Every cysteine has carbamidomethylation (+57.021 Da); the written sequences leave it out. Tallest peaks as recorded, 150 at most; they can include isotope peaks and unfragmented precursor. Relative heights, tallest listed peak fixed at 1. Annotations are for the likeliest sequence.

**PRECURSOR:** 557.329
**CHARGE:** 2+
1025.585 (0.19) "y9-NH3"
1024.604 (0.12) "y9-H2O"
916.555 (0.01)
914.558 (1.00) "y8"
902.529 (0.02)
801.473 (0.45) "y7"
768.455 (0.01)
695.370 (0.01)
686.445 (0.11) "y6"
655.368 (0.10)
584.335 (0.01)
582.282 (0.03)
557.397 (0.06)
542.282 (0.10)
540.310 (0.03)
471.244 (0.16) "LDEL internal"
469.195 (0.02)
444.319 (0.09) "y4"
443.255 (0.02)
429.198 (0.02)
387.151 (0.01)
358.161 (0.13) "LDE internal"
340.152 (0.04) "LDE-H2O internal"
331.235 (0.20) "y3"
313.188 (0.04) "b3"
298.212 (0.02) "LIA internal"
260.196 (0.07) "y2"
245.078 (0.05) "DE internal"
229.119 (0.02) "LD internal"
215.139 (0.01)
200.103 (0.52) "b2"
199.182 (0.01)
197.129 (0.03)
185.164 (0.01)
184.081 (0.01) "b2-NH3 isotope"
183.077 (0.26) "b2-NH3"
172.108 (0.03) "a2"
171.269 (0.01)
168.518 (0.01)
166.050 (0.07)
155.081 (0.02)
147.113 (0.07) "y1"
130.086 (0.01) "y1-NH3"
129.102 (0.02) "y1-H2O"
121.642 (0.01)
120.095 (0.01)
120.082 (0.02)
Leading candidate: AQLDELIALK (0.99)
Modified residues: none
Formula: C50H88N12O16
Calculated monoisotopic mass: 1112.6441 Da
Matched intensity: 84%
Cleavages seen: 7 of 9
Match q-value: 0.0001
Order not shown by the fragments: A1-Q2, E5-L6

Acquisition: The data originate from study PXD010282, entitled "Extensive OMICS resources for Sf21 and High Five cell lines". Species in the dataset: Spodoptera frugiperda and Trichoplusia ni. Experimental condition: strain: High Five; material: cells; extract: tryptic peptides, high pH reversed-phase prefractionated; method: MaxQuant Andromeda peak list, HCD FTMS. Protein cleavage by trypsin. These are deconvoluted peaks, so an ion of higher charge, the precursor included, can appear at its 1+ m/z.